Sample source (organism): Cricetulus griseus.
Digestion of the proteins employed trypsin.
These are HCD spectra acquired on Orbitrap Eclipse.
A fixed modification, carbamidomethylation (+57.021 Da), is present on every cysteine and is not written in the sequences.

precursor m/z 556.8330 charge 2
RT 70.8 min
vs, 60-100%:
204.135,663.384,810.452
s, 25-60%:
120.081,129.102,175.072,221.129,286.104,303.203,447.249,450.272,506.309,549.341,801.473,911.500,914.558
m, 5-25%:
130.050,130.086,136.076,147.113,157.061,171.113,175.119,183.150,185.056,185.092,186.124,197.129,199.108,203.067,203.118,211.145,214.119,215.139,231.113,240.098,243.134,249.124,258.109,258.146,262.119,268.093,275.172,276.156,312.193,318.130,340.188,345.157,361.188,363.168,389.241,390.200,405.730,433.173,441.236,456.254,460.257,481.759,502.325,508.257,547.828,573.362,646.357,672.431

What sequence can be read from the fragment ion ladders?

The precursor ion (m/z 556.8330, charge 2+) has a neutral mass of 1111.651 Da.

y series, C-terminal end first, starting from the mass of water plus a proton (19.018):
y1 147.113: +128.095 = K
y2 276.156: +129.043 = E
y3 389.241: +113.085 = L/I
y4 502.325: +113.084 = L/I
y5 573.362: +71.037 = A
y6 672.431: +99.069 = V
y7 801.473: +129.042 = E
y8 914.558: +113.085 = L/I
Between the last y ion and the whole peptide (MH+): 198.10 = possibly P + T (order not shown)

We read the b series from the N-terminus, starting from a proton (1.007):
b2 199.108: +198.101 = possibly P + T (order not shown)
b3 312.193: +113.085 = L/I
b4 441.236: +129.043 = E

Combined: [198.101]LEVALLEK. These steps give only the mass of each gap. Mass does not tell L from I, so L stands for either.

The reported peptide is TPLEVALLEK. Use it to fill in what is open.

198.101 Da is TP, whose residues add up to 198.100.
Calculated mass 1111.649 Da; observed 1111.651 Da.

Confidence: high
Fragment assignments: {"147.113": "y1 +K", "276.156": "y2 +E", "389.241": "y3 +L", "502.325": "y4 +L", "573.362": "y5 +A", "672.431": "y6 +V", "801.473": "y7 +E", "914.558": "y8 +L", "506.309": "y9^2 +P", "199.108": "b2 +TP", "312.193": "b3 +L", "441.236": "b4 +E", "129.102": "y1-H2O", "130.086": "y1-NH3", "258.146": "y2-H2O", "171.113": "a2", "547.828": "parent-H2O^2", "340.188": "internal-PLE"}
Apparently also in the isolation window: DSTFNVFVGK/2 at m/z 557.28, with b2 203.067, y2 204.135, y3 303.203, y4 450.272, y5 549.341, y6 663.384, y7 810.452, y8 911.500